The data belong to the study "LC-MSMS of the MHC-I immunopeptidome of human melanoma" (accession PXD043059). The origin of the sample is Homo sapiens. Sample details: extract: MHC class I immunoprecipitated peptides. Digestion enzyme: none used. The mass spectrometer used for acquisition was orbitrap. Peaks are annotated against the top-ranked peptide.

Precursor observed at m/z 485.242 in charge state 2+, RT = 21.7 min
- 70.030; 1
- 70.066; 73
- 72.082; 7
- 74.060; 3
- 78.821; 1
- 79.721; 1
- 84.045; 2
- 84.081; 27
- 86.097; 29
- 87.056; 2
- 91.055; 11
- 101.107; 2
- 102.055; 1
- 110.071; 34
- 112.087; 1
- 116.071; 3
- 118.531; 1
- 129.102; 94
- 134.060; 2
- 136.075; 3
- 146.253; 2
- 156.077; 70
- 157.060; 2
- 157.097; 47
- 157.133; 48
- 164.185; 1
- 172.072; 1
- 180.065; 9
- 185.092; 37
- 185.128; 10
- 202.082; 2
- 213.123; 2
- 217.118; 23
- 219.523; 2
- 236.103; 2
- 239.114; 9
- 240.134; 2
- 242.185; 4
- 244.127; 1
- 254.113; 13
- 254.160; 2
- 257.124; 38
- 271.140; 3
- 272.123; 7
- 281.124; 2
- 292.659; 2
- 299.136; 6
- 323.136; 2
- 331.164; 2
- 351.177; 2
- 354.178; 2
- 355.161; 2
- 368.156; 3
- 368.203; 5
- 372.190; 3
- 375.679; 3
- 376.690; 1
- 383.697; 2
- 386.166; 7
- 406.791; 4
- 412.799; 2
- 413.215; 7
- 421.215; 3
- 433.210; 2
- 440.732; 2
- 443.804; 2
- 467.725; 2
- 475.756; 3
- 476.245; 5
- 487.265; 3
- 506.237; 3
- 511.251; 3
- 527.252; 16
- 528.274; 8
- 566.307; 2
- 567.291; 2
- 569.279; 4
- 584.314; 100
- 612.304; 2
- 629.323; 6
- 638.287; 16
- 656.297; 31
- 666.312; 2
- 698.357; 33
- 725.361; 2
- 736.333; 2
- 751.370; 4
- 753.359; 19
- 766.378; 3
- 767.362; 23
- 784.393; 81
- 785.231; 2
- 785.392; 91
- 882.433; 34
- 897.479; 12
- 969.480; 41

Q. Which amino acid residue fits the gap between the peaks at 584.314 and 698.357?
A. The spacing comes out at 114.043. That corresponds to asparagine (N), residue mass 114.043.

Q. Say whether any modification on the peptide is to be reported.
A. No, none to report.

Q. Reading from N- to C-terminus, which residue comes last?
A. The residue is threonine (T).

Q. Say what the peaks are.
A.
y_2+ +PT: 217.118
y_3+ +N: 331.164
y_4+ +R: 487.265
y_5+ +P: 584.314
y_5++: 292.659
y_6+ +N: 698.357
y_7+ +S: 785.392
y_8+ +P: 882.433
b_2+ +SP: 185.092
b_3+ +S: 272.123
b_4+ +N: 386.166
b_7+ +PRN: 753.359
y_1-H2O+: 102.055
y_5-H2O+: 566.307
y_5-NH3+: 567.291
y_8-NH3++: 433.210
b_3-H2O+: 254.113
b_4-H2O+: 368.156
b_7-NH3+: 736.333
a_2+: 157.097
a_3+: 244.127
parent+: 969.480
int. SN: 202.082
int. PR: 254.160
int. PSN-H2O: 281.124
int. PSN: 299.136
int. NPR: 368.203
immonium P: 70.066
immonium T: 74.060
immonium N: 87.056
immonium R-NH3: 112.087

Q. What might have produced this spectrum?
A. SPSNPRNPT
Assignment confidence: firm, 99%
Alternative assignments: nothing close
Probable co-eluting peptide: ALKENGVTH, charge 2, m/z 484.76; its peaks: y_1+ 156.077, b_2+ 185.128, y_2+ 257.124, y_4+ 413.215, y_5+ 527.252, y_6+ 656.297, y_7+ 784.393, y_8+ 897.479